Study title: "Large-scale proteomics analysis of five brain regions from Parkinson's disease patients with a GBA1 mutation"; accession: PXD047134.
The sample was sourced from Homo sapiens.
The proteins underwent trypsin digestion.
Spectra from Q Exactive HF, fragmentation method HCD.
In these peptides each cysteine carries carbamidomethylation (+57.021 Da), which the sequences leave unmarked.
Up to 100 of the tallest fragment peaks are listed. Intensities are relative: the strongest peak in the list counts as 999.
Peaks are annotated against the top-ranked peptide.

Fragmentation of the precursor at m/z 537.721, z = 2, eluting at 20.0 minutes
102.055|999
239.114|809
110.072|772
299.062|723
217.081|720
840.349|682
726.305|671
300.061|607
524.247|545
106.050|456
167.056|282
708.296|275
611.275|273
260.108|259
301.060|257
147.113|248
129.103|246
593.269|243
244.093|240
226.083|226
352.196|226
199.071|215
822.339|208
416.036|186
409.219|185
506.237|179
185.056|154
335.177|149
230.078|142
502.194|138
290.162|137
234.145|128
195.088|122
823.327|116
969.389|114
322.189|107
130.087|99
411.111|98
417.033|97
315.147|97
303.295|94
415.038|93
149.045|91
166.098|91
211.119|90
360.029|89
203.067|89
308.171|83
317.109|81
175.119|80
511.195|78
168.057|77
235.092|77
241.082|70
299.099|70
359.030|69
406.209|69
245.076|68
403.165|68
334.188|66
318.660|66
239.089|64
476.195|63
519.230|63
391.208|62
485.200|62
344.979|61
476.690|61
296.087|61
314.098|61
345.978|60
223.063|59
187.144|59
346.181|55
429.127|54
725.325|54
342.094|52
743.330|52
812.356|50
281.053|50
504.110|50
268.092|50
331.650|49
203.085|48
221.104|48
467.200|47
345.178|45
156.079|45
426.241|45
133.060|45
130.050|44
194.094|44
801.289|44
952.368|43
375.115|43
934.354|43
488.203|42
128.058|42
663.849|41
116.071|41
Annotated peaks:
imm(E)	102.055
y1	106.050
imm(H)	110.072
int. DS-H2O	185.056
int. DS	203.067
a2	211.119
y2-H2O	217.081
b2-H2O	221.104
int. NE-H2O	226.083
int. DN	230.078
y2	235.092
b2	239.114
int. NE	244.093
int. SDN-H2O	299.099
int. SDN	317.109
b3-H2O	334.188
b3	352.196
int. GDSD	375.115
b4-H2O	391.208
b4	409.219
b9-H2O++	476.195
b9-NH3++	476.690
b9++	485.200
b5-H2O	506.237
b5	524.247
b6-H2O	593.269
b6	611.275
b7-H2O	708.296
b7	726.305
a8	812.356
b8-H2O	822.339
b8-NH3	823.327
b8	840.349
b9-NH3	952.368
b9	969.389
Best candidate: HTLGDSDNES [99%]
Molecular formula: C41H63N13O21 | Share of listed intensity explained: 57% | Protein: Ferritin heavy chain (FTH1, P02794) | Organism: Homo sapiens | Measured neutral mass: 1073.427 Da | Residues whose order the peaks leave open: H1-T2